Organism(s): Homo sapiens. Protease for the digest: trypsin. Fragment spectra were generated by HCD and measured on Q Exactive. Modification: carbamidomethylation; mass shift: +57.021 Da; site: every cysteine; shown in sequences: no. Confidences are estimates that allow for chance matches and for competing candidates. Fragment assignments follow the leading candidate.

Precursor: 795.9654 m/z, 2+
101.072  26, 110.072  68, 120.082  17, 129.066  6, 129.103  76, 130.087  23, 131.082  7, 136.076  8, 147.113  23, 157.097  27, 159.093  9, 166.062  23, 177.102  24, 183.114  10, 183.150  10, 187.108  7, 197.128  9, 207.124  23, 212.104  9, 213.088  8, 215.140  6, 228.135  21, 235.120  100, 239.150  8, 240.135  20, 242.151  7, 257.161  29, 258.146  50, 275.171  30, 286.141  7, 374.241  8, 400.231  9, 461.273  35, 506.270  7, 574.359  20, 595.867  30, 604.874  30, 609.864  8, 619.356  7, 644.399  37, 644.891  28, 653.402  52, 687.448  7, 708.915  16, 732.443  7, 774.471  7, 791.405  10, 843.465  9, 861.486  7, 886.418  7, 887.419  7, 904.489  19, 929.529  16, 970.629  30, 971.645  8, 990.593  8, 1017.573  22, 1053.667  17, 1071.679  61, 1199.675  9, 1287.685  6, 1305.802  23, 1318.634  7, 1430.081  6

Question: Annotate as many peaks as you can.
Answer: imm(Q) (101.072), imm(H) (110.072), a1 (129.103), y1-NH3 (130.087), y1 (147.113), b1 (157.097), internal SV (187.108), internal PH-CO (207.124), internal VQ (228.135), internal PH (235.120), y2-H2O (257.161), a2 (258.146), y2 (275.171), b2 (286.141), y3 (374.241), y4 (461.273), internal PHTGL (506.270), y5 (574.359), y11-H2O^2 (595.867), y11^2 (604.874), internal PHTGLL (619.356), y12-H2O^2 (644.399), y12-NH3^2 (644.891), y12^2 (653.402), y6 (687.448), y13-H2O^2 (708.915), b7 (791.405), b8 (904.489), y9 (970.629), b9 (1017.573), y10-H2O (1053.667), y10 (1071.679), b11-H2O (1199.675), y12 (1305.802)

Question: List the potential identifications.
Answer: (+43.01)-IEPHTGLLLLSVQK
Confidence in the match: 0.85

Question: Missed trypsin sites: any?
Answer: No, none.

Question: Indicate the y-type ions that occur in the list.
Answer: y1, y2, y3, y4, y5, y6, y9, y10, y11 and y12.

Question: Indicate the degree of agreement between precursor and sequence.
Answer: Computed m/z 795.9643, giving +1.4 ppm error.